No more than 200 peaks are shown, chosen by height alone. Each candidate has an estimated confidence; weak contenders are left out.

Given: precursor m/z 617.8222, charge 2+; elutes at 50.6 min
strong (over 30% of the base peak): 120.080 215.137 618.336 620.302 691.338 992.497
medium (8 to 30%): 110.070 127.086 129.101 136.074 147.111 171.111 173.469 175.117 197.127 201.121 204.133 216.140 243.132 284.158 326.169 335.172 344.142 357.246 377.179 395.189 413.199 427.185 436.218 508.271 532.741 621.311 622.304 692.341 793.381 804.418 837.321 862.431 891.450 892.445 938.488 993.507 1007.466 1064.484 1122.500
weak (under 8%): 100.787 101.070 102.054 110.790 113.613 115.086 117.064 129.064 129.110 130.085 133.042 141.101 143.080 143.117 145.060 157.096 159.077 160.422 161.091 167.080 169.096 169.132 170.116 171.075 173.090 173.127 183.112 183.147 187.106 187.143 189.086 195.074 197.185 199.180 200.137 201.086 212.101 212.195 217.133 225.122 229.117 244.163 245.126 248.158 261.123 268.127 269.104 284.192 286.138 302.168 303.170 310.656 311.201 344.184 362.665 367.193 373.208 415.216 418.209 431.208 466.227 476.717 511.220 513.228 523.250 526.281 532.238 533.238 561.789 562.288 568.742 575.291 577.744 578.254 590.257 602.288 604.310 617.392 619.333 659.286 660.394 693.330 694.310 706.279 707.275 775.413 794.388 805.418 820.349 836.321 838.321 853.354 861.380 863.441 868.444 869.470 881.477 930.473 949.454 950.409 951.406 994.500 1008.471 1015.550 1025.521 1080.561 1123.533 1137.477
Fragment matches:
102.054	a1
129.101	y1-H2O
130.085	y1-NH3
141.101	AP-CO internal
147.111	y1
161.091	TS-CO internal
169.096	AP internal
171.075	TS-H2O internal
173.127	SL-CO internal
183.112	SL-H2O internal
189.086	TS internal
201.121	SL internal
215.137	a2
216.140	a2 M+1
225.122	b2-H2O
243.132	b2
268.127	PST-H2O internal
284.158	ITS-H2O internal
286.138	PST internal
302.168	ITS internal
310.656	y5++
326.169	b3-H2O
335.172	y2
413.199	b4-H2O
418.209	y3-H2O
431.208	b4
436.218	y3
523.250	y4
526.281	b5-H2O
602.288	y5-H2O
620.302	y5
621.311	y5 M+1
691.338	y6
692.341	y6 M+1
804.418	y7
805.418	y7 M+1
891.450	y8
992.497	y9
993.507	y9 M+1
Top candidate: EITSLAPSTM[Carbamidomethyl]K (75%)
Neutral mass: 1233.630 Da

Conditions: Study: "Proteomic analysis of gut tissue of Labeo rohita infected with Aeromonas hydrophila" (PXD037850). Species: Labeo rohita. Sample details: material: intestine tissue; treatment: vehicle (PBS injection); time: 48 hours post infection. Proteins were digested with trypsin. Acquisition: HCD on Orbitrap Fusion.